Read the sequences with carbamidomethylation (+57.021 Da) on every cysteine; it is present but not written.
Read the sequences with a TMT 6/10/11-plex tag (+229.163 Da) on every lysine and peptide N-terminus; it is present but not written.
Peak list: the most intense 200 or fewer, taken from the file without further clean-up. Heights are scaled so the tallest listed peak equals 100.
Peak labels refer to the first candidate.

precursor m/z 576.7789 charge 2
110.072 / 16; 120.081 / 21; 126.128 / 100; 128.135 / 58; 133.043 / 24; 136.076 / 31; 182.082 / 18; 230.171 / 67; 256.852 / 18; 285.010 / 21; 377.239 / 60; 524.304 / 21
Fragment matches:
182.08 → y1 +Y
377.24 → b1 +F
524.30 → b2 +F
120.08 → F immonium
133.04 → C(cam) immonium
136.08 → Y immonium
230.17 → cleaved tag
126.13 → reporter ion
128.14 → reporter ion
Matches:
#1 FFCTSVY | 0.95
Mods: only the fixed ones; Elemental formula: C52[13C]4H78N9[15N]O14S; Calculated monoisotopic mass: 1151.5524 Da; Matched intensity: 88%; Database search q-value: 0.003; Protein: Uricase (uox, Q6DG85); Protein positions: 183-189; Organism: Danio rerio; Observed mass: 1151.543 Da

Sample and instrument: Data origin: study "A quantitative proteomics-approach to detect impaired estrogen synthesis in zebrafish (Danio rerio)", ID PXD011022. Source organism: Danio rerio. Conditions of this sample: material: liver; time: 21 days exposure. The protease here was trypsin. The measurements were made on Q Exactive.